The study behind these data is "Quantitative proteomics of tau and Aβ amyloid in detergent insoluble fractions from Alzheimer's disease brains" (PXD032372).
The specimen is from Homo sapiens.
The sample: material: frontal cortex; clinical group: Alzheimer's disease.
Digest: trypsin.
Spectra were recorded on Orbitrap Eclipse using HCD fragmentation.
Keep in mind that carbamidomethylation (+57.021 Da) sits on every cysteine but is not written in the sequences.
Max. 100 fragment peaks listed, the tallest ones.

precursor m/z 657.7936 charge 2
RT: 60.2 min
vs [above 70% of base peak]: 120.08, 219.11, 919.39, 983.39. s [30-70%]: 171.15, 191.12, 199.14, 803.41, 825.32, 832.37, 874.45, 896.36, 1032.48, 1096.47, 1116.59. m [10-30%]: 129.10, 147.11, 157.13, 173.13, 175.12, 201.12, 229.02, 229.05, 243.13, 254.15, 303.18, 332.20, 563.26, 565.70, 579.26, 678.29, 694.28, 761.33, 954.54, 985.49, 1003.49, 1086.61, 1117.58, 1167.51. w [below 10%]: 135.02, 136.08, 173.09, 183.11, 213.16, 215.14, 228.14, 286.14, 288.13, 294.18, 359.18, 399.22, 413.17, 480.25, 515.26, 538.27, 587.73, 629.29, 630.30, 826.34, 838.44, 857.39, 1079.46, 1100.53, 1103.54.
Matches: {"FALSAM[Oxidation]DMEQR": "uncertain, 50%", "FALSAMDM[Oxidation]EQR": "uncertain, 45%"}
From protein: Glutaminase kidney isoform, mitochondrial (GLS, O94925)
Peak labels, taking the likeliest candidate:
ion	m/z
y1	175.12
y2	303.18
y4	563.26
y5	678.29
y6	825.32
y6^2+	413.17
y7	896.36
y8	983.39
y9	1096.47
y10	1167.51
b2	219.11
b3	332.20
y6-CH4SO	761.33
y7-CH4SO	832.37
y8-CH4SO	919.39
y9-NH3	1079.46
a2	191.12
internal LS-CO	173.13
internal LS-H2O	183.11
internal LS	201.12
immonium F	120.08